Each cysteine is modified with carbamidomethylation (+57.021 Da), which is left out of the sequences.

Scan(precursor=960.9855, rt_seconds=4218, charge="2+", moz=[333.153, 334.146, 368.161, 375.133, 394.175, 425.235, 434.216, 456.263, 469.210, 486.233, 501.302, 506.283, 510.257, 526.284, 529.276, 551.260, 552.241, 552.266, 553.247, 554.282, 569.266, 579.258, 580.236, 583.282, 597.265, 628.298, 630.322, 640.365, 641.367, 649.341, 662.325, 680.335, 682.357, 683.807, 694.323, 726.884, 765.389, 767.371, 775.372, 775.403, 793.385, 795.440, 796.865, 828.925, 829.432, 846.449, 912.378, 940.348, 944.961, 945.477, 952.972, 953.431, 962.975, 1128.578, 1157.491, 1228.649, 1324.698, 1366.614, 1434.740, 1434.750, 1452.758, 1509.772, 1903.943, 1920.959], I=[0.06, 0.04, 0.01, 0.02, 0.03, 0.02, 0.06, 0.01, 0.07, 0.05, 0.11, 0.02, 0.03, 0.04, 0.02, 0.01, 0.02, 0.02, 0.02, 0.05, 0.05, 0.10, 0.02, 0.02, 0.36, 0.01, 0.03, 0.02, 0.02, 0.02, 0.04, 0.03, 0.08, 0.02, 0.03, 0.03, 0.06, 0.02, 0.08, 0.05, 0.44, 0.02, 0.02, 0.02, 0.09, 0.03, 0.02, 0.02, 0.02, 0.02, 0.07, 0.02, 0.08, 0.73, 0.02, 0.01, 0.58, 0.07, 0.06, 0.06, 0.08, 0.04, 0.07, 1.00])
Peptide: YTFGQPVPGQALVEVCR
Confidence: 99%
Also possible: none in contention
Modified residues: only the fixed ones; Error: +0.0 ppm; Cleavages seen: 10 of 16; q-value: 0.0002; Precursor neutral mass: 1919.956 Da; Order not shown by the fragments: Y1-T2, P8-Q10, V13-E14, V15-R17
Interpreted peaks: 333.153 (int FGQ), 394.175 (b3-18), 434.216 (y3), 469.210 (b4), 569.266 (a5), 579.258 (b5-18), 580.236 (b5-17), 597.265 (b5), 662.325 (y5), 694.323 (b6), 726.884 (y13(2+)), 765.389 (a7), 775.372 (b7-18), 775.403 (y6), 793.385 (b7), 828.925 (y15(2+)), 846.449 (y7), 1128.578 (y10), 1324.698 (y12), 1434.750 (y13-18), 1452.758 (y13), 1509.772 (y14), 1920.959 (p)

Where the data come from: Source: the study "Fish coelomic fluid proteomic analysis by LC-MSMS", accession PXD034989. The digest was prepared with trypsin. Tandem mass spectra were obtained on timsTOF Pro.